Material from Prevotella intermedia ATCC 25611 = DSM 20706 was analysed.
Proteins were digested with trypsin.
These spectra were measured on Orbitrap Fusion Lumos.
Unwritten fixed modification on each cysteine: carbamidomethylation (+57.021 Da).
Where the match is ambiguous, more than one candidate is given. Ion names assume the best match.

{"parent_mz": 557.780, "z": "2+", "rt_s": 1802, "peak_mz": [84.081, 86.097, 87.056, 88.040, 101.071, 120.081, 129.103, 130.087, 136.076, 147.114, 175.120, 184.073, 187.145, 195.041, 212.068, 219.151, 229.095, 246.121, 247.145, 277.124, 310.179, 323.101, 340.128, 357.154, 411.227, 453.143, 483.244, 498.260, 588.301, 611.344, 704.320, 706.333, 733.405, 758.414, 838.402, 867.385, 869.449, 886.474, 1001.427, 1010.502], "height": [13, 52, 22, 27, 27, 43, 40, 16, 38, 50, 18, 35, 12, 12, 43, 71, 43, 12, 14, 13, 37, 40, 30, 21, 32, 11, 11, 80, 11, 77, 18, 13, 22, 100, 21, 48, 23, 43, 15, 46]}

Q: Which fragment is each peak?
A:
ion	m/z
imm K-NH3	84.081
imm L/I	86.097
a1	87.056
imm Q	101.071
imm F	120.081
y1-H2O	129.103
y1-NH3	130.087
imm Y	136.076
y1	147.114
b2-NH3	212.068
b2	229.095
y2	310.179
b3-NH3	340.128
b3	357.154
y3	411.227
y4	498.260
y5	611.344
y6	758.414
y7-NH3	869.449
y7	886.474

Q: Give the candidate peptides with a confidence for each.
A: NNQFLSTYK
How sure: very strong, 99%